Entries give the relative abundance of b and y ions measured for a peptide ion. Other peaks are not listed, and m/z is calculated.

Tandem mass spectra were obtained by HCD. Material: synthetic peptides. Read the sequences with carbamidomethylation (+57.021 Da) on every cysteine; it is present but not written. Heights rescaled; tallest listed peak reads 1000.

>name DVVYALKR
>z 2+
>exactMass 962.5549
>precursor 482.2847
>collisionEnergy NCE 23
1. 749.467 -> 660 [y6]
2. 661.356 -> 42 [b6]
3. 650.398 -> 1000 [y5]
4. 548.271 -> 69 [b5]
5. 487.335 -> 367 [y4]
6. 477.234 -> 73 [b4]
7. 424.771 -> 172 [y7++]
8. 416.298 -> 96 [y3]
9. 375.237 -> 933 [y6++]
10. 325.703 -> 145 [y5++]
11. 314.171 -> 342 [b3]
12. 303.214 -> 51 [y2]
13. 215.103 -> 607 [b2]
14. 175.119 -> 91 [y1]

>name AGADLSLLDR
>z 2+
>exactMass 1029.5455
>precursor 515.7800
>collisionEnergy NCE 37
1. 959.516 -> 90 [y9]
2. 902.494 -> 81 [y8]
3. 831.457 -> 332 [y7]
4. 716.430 -> 409 [y6]
5. 603.346 -> 1000 [y5]
6. 516.314 -> 313 [y4]
7. 515.246 -> 5 [b6]
8. 428.214 -> 14 [b5]
9. 403.230 -> 208 [y3]
10. 358.719 -> 4 [y6++]
11. 315.130 -> 240 [b4]
12. 290.146 -> 97 [y2]
13. 200.103 -> 197 [b3]
14. 175.119 -> 457 [y1]
15. 129.066 -> 427 [b2]

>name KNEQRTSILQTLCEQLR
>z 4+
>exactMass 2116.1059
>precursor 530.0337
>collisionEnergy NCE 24
1. 818.419 -> 101 [y6]
2. 706.896 -> 205 [b12++]
3. 705.335 -> 1000 [y5]
4. 663.678 -> 63 [y16+++]
5. 656.347 -> 51 [b5]
6. 650.354 -> 857 [b11++]
7. 599.831 -> 496 [b10++]
8. 545.304 -> 308 [y4]
9. 535.801 -> 311 [b9++]
10. 479.259 -> 138 [b8++]
11. 433.905 -> 172 [b11+++]
12. 416.262 -> 81 [y3]
13. 409.713 -> 97 [y6++]
14. 400.223 -> 40 [b10+++]
15. 353.171 -> 122 [y5++]
16. 288.203 -> 91 [y2]
17. 175.119 -> 131 [y1]

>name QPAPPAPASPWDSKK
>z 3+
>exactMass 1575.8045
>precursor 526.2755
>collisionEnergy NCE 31
1. 1183.611 -> 25 [y11]
2. 1015.521 -> 57 [y9]
3. 918.468 -> 32 [y8]
4. 847.431 -> 38 [y7]
5. 760.399 -> 245 [y6]
6. 676.354 -> 64 [y13++]
7. 663.346 -> 60 [y5]
8. 640.835 -> 1000 [y12++]
9. 592.309 -> 108 [y11++]
10. 562.298 -> 60 [b6]
11. 543.783 -> 13 [y10++]
12. 508.264 -> 204 [y9++]
13. 491.261 -> 47 [b5]
14. 477.267 -> 36 [y4]
15. 424.219 -> 58 [y7++]
16. 394.208 -> 34 [b4]
17. 380.703 -> 250 [y6++]
18. 362.240 -> 67 [y3]
19. 297.156 -> 94 [b3]
20. 275.208 -> 16 [y2]
21. 226.119 -> 259 [b2]
22. 147.113 -> 106 [y1]

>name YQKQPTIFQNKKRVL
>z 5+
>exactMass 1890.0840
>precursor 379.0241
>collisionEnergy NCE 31
1. 1032.631 -> 64 [y8]
2. 885.563 -> 80 [y7]
3. 757.504 -> 229 [y6]
4. 672.411 -> 50 [y11++]
5. 643.461 -> 95 [y5]
6. 623.885 -> 189 [y10++]
7. 573.361 -> 263 [y9++]
8. 548.283 -> 149 [b4]
9. 516.819 -> 1000 [y8++]
10. 515.366 -> 317 [y4]
11. 448.610 -> 97 [y11+++]
12. 443.285 -> 153 [y7++]
13. 420.224 -> 70 [b3]
14. 387.271 -> 151 [y3]
15. 379.256 -> 212 [y6++]
16. 373.695 -> 34 [b6++]
17. 344.882 -> 24 [y8+++]
18. 323.171 -> 37 [b5++]
19. 322.234 -> 31 [y5++]
20. 292.129 -> 145 [b2]
21. 274.645 -> 40 [b4++]
22. 231.170 -> 37 [y2]
23. 210.616 -> 88 [b3++]
24. 132.102 -> 115 [y1]

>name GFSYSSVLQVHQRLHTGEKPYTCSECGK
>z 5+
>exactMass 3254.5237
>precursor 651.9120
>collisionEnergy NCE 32
1. 1101.434 -> 463 [y9]
2. 934.453 -> 593 [y24+++]
3. 905.443 -> 300 [y23+++]
4. 876.432 -> 212 [y22+++]
5. 843.409 -> 490 [y21+++]
6. 841.318 -> 281 [y7]
7. 827.353 -> 228 [y14++]
8. 805.715 -> 293 [y20+++]
9. 763.028 -> 364 [y19+++]
10. 730.006 -> 492 [y18+++]
11. 684.319 -> 172 [y17+++]
12. 641.633 -> 109 [y16+++]
13. 603.301 -> 127 [b11++]
14. 580.240 -> 216 [y5]
15. 551.221 -> 176 [y9++]
16. 506.218 -> 246 [y13+++]
17. 493.208 -> 106 [y4]
18. 364.165 -> 495 [y3]
19. 292.129 -> 475 [b3]
20. 247.107 -> 101 [y4++]
21. 205.097 -> 1000 [b2]
22. 204.134 -> 377 [y2]
23. 147.113 -> 531 [y1]

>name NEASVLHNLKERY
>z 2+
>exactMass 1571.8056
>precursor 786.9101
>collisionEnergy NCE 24
1. 1329.727 -> 145 [y11]
2. 1258.690 -> 250 [y10]
3. 1235.638 -> 48 [b11]
4. 1171.658 -> 179 [y9]
5. 1106.595 -> 64 [b10]
6. 1072.590 -> 681 [y8]
7. 978.500 -> 123 [b9]
8. 959.506 -> 851 [y7]
9. 865.416 -> 98 [b8]
10. 822.447 -> 561 [y6]
11. 751.373 -> 231 [b7]
12. 729.889 -> 173 [y12++]
13. 708.404 -> 169 [y5]
14. 696.373 -> 476 [b12++]
15. 665.367 -> 1000 [y11++]
16. 629.849 -> 306 [y10++]
17. 614.314 -> 132 [b6]
18. 595.320 -> 213 [y4]
19. 586.333 -> 127 [y9++]
20. 536.799 -> 170 [y8++]
21. 501.230 -> 110 [b5]
22. 480.257 -> 107 [y7++]
23. 467.225 -> 185 [y3]
24. 402.162 -> 266 [b4]
25. 338.182 -> 203 [y2]
26. 315.130 -> 342 [b3]
27. 244.093 -> 467 [b2]

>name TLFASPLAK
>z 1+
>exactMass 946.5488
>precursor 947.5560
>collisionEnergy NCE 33
1. 846.508 -> 11 [y8]
2. 801.451 -> 21 [b8]
3. 733.424 -> 91 [y7]
4. 730.413 -> 34 [b7]
5. 617.329 -> 37 [b6]
6. 586.356 -> 120 [y6]
7. 520.277 -> 59 [b5]
8. 515.319 -> 249 [y5]
9. 433.245 -> 74 [b4]
10. 428.287 -> 1000 [y4]
11. 362.207 -> 189 [b3]
12. 331.234 -> 77 [y3]
13. 218.150 -> 286 [y2]
14. 215.139 -> 217 [b2]
15. 147.113 -> 30 [y1]

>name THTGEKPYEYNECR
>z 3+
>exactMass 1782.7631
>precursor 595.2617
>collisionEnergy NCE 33
1. 1444.616 -> 6 [y11]
2. 1258.552 -> 16 [y9]
3. 1130.457 -> 717 [y8]
4. 1033.404 -> 196 [y7]
5. 914.437 -> 5 [b8]
6. 870.341 -> 294 [y6]
7. 841.865 -> 12 [y13++]
8. 773.336 -> 454 [y12++]
9. 741.298 -> 416 [y5]
10. 725.318 -> 12 [b12++]
11. 722.812 -> 125 [y11++]
12. 694.301 -> 18 [y10++]
13. 660.796 -> 6 [b11++]
14. 654.321 -> 47 [b6]
15. 629.780 -> 149 [y9++]
16. 603.775 -> 5 [b10++]
17. 578.235 -> 227 [y4]
18. 565.732 -> 175 [y8++]
19. 526.226 -> 79 [b5]
20. 522.243 -> 17 [b9++]
21. 464.192 -> 84 [y3]
22. 457.722 -> 26 [b8++]
23. 397.183 -> 17 [b4]
24. 376.190 -> 24 [b7++]
25. 371.153 -> 11 [y5++]
26. 340.162 -> 116 [b3]
27. 335.150 -> 221 [y2]
28. 289.621 -> 4 [y4++]
29. 239.114 -> 1000 [b2]
30. 175.119 -> 59 [y1]

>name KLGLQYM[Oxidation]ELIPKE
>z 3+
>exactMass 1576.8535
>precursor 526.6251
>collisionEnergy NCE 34
1. 1205.660 -> 4 [b10]
2. 1092.576 -> 33 [b9]
3. 1038.518 -> 5 [y8]
4. 979.492 -> 85 [b8]
5. 875.454 -> 20 [y7]
6. 850.449 -> 27 [b7]
7. 728.419 -> 79 [y6]
8. 703.414 -> 162 [b6]
9. 599.376 -> 53 [y5]
10. 540.350 -> 178 [b5]
11. 519.762 -> 8 [y8++]
12. 490.250 -> 42 [b8++]
13. 486.292 -> 193 [y4]
14. 438.231 -> 18 [y7++]
15. 425.728 -> 43 [b7++]
16. 412.292 -> 70 [b4]
17. 373.208 -> 1000 [y3]
18. 352.211 -> 32 [b6++]
19. 299.208 -> 16 [b3]
20. 276.155 -> 160 [y2]
21. 270.679 -> 34 [b5++]
22. 243.650 -> 7 [y4++]
23. 242.186 -> 35 [b2]
24. 187.108 -> 13 [y3++]
25. 148.060 -> 161 [y1]